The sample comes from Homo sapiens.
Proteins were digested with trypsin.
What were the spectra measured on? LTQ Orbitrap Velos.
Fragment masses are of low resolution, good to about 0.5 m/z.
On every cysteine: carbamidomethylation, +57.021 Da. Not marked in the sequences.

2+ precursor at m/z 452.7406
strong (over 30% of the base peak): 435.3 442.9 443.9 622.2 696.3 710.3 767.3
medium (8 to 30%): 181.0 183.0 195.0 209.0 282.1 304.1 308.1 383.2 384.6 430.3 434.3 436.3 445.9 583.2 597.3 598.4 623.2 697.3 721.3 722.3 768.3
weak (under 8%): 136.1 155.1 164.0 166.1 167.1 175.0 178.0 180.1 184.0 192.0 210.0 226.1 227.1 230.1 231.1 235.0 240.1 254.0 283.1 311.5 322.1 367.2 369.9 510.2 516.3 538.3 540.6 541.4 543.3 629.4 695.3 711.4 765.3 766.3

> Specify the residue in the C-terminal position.
Residue: arginine (R).

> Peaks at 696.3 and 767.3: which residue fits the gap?
The separation is 71.0, consistent with alanine (A) at residue mass 71.0.

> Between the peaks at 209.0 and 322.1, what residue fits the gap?
Delta = 113.1; match: leucine or isoleucine (L/I) (residue mass 113.1).

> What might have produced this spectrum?
HALESWR(+6.02) (prob. 0.99)

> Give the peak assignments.
164.0 y1-NH3 | 181.0 y1 or a2 | 209.0 b2 | 304.1 b3-H2O | 322.1 b3 | 367.2 y2 | 443.9 p-H2O++ | 510.2 a5 | 538.3 b5 | 583.2 y4 | 696.3 y5 | 697.3 y5 iso1 | 767.3 y6 | 768.3 y6 iso1

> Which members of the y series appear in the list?
y2, y4, y5 and y6.